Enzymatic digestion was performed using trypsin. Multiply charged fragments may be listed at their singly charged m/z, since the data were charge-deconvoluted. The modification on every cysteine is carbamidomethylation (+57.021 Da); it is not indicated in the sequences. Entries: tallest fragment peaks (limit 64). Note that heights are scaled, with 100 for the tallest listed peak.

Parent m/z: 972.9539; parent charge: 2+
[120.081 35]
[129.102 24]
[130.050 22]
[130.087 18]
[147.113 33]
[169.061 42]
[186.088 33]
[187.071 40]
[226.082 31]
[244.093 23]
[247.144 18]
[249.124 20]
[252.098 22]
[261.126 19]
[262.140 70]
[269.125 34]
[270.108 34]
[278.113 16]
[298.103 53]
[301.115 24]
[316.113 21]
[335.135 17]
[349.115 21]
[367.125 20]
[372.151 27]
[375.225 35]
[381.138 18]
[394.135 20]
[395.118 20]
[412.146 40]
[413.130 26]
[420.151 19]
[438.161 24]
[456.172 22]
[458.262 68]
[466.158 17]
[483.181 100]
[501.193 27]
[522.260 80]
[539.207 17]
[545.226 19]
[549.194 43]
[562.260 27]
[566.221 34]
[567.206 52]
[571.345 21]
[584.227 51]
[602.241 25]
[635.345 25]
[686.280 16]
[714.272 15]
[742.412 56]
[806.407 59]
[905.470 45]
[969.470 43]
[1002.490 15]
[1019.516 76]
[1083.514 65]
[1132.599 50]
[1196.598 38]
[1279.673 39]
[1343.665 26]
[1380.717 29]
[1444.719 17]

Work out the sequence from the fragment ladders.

From precursor m/z 972.9539 and charge 2+, the neutral mass comes to 1943.893 Da.

Stepping through the y ions from the C-terminus, beginning from water plus a proton (19.018):
y1 147.113: +128.095 = K
y2 262.140: +115.027 = D
y3 375.225: +113.085 = L/I
y4 522.260: +147.035 = M(+15.99)
y5 635.345: +113.085 = L/I
y7 806.407: +171.062 = perhaps G + N (order unknown)
y8 969.470: +163.063 = Y
y9 1083.514: +114.044 = N
y10 1196.598: +113.084 = L/I
y11 1343.665: +147.067 = F
y12 1444.719: +101.054 = T
From the final y ion to the whole peptide (MH+): 500.18 = a gap, not read here

b ladder, read from the N-terminal end, beginning with a proton (1.007):
b 187.071: +186.064 = perhaps W, or A + D, or E + G (order unknown)
b 316.113: +129.042 = E
b 501.193: +185.080 = perhaps A + N, or G + Q (order unknown)
b 602.241: +101.048 = T

Sequence with mass gaps: <186.064>E<185.080>TFLNY<171.062>LM[+15.9949]LDK. Read L as L or I.

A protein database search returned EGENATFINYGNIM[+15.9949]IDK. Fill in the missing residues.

186.064 Da is EG, whose residues add up to 186.064.
185.080 Da is NA, whose residues add up to 185.080.
171.062 Da is GN, whose residues add up to 171.064.
Its calculated mass is 1943.893 Da, and the precursor gives 1943.893.

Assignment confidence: 99%
Labelled peaks: 120.081: imm F, 129.102: y1-H2O+, 130.087: y1-NH3+, 147.113: y1+, 169.061: b2-H2O+, 186.088: int(NA), 187.071: b2+, 226.082: int(EN-H2O), 244.093: int(EN), 249.124: int(TF), 261.126: int(IM[+15.9949]), 262.140: y2+, 278.113: int(NY), 298.103: b3-H2O+, 301.115: int(GEN), 316.113: b3+, 335.135: int(NYG), 372.151: int(GENA), 375.225: y3+, 412.146: b4-H2O+, 413.130: b4-NH3+, 458.262: y4-CH4SO+, 483.181: b5-H2O+, 501.193: b5+, 522.260: y4+, 571.345: y5-CH4SO+, 584.227: b6-H2O+, 602.241: b6+, 635.345: y5+, 742.412: y7-CH4SO+, 806.407: y7+, 905.470: y8-CH4SO+, 969.470: y8+, 1019.516: y9-CH4SO+, 1083.514: y9+, 1132.599: y10-CH4SO+, 1196.598: y10+, 1279.673: y11-CH4SO+, 1343.665: y11+, 1380.717: y12-CH4SO+, 1444.719: y12+